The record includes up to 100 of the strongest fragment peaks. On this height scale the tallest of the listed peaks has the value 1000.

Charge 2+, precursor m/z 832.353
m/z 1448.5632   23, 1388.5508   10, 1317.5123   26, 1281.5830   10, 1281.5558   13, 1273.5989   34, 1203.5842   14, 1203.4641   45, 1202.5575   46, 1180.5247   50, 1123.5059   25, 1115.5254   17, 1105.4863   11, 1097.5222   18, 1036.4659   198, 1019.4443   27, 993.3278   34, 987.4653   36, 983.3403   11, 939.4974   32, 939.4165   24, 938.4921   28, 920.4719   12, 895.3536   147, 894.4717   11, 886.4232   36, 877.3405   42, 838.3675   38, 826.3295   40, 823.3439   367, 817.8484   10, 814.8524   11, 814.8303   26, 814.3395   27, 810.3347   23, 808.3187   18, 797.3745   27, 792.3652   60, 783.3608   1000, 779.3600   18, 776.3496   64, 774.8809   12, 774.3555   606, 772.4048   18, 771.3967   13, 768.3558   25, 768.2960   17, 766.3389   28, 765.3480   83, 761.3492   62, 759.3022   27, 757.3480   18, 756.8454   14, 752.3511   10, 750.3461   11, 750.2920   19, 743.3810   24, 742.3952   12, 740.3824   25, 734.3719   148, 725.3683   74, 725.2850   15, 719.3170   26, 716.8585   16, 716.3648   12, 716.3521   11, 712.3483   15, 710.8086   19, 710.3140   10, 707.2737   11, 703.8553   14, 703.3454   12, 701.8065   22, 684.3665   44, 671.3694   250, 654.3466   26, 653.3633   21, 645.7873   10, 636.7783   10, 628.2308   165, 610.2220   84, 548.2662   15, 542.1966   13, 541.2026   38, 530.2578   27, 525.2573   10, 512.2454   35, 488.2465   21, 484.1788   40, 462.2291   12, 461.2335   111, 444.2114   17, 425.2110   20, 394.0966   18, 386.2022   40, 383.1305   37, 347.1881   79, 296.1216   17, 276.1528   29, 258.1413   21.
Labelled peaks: y2-H2O = 258.1413, y2 = 276.1528, y3 = 347.1881, b3 = 383.1305, b4-H3PO4 = 386.2022, y4-NH3 = 444.2114, y4 = 461.2335, b4 = 484.1788, b6-H3PO4 = 530.2578, b5 = 541.2026, b6-H2O = 610.2220, b6 = 628.2308, b13-H3PO4 2+ = 645.7873, y6-H2O = 653.3633, y6-NH3 = 654.3466, y6 = 671.3694, b7-H2O = 707.2737, b14-H3PO4 2+ = 710.3140, y14-H3PO4 2+ = 719.3170, b7 = 725.2850, y7-H3PO4 = 740.3824, b14-H2O 2+ = 750.2920, b14 2+ = 759.3022, y14 2+ = 768.2960, p-H3PO4 2+ = 783.3608, b8-H2O = 808.3187, p-H2O 2+ = 823.3439, b8 = 826.3295, y7 = 838.3675, b9-H3PO4 = 895.3536, y9-H3PO4 = 938.4921, y8 = 939.4165, y9-H3PO4 13C = 939.4974, b9 = 993.3278, y9-NH3 = 1019.4443, y9 = 1036.4659, b11-H3PO4 = 1105.4863, y10 = 1123.5059, y11 = 1180.5247, b11 = 1203.4641, y12 = 1281.5830, b12 = 1317.5123, b13 = 1388.5508, y13 = 1448.5632
Potential peptides:
* KSS(+79.97)TGSPTS(+79.97)PLNAEK, probability 0.65
* KS(+79.97)STGSPTS(+79.97)PLNAEK, probability 0.25
* KSST(+79.97)GSPTS(+79.97)PLNAEK, probability 0.05
Localization is not certain.
Protein match: Myosin light chain kinase, smooth muscle (MYLK, Q15746)
Organism: Homo sapiens

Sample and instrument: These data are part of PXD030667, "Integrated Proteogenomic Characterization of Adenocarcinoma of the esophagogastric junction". The sample under study is from Homo sapiens. Proteolysis was carried out with trypsin. Instrument: autoflex.